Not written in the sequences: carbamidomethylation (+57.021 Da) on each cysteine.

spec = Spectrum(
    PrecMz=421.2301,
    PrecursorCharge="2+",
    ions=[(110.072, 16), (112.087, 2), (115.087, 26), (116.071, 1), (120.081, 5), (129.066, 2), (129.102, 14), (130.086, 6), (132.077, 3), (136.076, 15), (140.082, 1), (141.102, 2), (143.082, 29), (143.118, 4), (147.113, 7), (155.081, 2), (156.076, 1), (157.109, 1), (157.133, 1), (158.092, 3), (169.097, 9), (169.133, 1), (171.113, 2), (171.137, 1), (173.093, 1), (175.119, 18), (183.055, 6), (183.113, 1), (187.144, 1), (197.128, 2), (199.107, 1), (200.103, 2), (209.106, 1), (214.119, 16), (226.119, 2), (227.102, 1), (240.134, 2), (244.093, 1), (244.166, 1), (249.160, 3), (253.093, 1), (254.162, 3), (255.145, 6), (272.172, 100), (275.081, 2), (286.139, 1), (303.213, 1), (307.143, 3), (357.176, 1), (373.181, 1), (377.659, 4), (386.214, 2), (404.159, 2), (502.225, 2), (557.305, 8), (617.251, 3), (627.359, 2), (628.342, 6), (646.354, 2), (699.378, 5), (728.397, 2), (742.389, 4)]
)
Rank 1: AAAAGLDPR [almost certain, 98%]
Precursor mass error: +0.3 ppm
Matched intensity: 63%
Backbone bonds with an ion: 5 of 8
Protein match: Protein ST7 homolog (LOC118282014, A0A9R0DKP6)
Location: 443-451
Order taken from the database: G5-D7
Ion assignments:
112.087  immonium R-17
115.087  a2
129.066  int AG
143.082  b2
143.118  int GL-28
157.109  y1-18
158.092  y1-17
171.113  int GL
175.119  y1
200.103  int AAG
214.119  b3
254.162  y2-18
255.145  y2-17
272.172  y2
286.139  int GLD
357.176  int AGLD
557.305  y5
628.342  y6
699.378  y7

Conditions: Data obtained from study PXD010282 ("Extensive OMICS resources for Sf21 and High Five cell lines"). Species in the dataset: Spodoptera frugiperda and Trichoplusia ni. The sample: strain: Sf21; material: cells; extract: tryptic peptides, high pH reversed-phase prefractionated; method: MaxQuant Andromeda peak list, HCD FTMS. Digestion was done with trypsin. Charge deconvolution was applied to those fragments whose charge was readable.